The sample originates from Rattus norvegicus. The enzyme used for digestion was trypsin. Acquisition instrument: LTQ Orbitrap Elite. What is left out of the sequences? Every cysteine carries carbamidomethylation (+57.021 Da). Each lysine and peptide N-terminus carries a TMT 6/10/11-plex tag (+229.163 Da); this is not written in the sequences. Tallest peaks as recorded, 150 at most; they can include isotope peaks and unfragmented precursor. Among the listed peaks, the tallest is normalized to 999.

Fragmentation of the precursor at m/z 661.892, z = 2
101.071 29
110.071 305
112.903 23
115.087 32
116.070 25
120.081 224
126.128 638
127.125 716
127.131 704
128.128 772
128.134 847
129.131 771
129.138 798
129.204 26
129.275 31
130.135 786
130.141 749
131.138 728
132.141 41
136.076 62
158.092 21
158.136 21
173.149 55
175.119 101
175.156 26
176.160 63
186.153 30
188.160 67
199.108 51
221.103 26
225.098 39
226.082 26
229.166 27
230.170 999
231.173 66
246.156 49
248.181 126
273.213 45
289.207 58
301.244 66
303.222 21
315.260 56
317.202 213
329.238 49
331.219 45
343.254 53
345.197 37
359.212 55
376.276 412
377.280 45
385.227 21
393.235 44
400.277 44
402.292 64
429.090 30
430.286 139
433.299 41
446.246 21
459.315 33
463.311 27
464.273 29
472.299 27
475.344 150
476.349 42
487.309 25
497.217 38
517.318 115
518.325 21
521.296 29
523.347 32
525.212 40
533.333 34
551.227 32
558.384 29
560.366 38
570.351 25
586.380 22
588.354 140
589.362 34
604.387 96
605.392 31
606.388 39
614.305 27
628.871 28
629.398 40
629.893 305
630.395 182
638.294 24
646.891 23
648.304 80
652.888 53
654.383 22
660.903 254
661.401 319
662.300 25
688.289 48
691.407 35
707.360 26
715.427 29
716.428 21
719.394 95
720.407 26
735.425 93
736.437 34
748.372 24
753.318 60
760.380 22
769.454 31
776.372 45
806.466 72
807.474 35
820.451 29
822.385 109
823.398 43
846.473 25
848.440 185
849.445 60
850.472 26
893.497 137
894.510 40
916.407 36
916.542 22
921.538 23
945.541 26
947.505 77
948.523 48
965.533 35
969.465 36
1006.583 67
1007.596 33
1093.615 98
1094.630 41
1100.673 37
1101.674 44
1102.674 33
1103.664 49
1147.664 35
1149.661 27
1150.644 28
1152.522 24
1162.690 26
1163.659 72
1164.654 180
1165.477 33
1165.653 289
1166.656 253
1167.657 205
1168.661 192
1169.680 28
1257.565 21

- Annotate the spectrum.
  126.13 is reporter ion; 127.13 is reporter ion; 127.13 is reporter ion; 128.13 is reporter ion; 128.13 is reporter ion; 129.13 is reporter ion; 129.14 is reporter ion; 130.14 is reporter ion; 130.14 is reporter ion; 131.14 is reporter ion; 132.14 is reporter ion iso1; 230.17 is intact tag; 231.17 is intact tag iso1; 289.21 is a1; 317.20 is b1; 359.21 is y4-18(2+); 376.28 is y1; 377.28 is y1 iso1; 402.29 is a2; 430.29 is b2; 475.34 is y2; 476.35 is y2 iso1; 517.32 is b3; 518.33 is b3 iso1; 570.35 is b4-18; 586.38 is y3-18; 588.35 is b4; 589.36 is b4 iso1; 604.39 is y3; 605.39 is y3 iso1; 652.89 is parent-18(2+); 719.39 is b5; 735.43 is y4; 806.47 is y5; 807.47 is y5 iso1; 848.44 is b6; 849.45 is b6 iso1; 893.50 is y6; 947.51 is b7; 1006.58 is y7; 1007.60 is y7 iso1

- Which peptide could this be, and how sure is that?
  #1 SLSAMEVK (firm, 99%)

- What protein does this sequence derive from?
  Alanine--tRNA ligase, cytoplasmic (Aars1, P50475), residues 773 to 780.

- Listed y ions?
  y1, y2, y3, y4, y5, y6 and y7.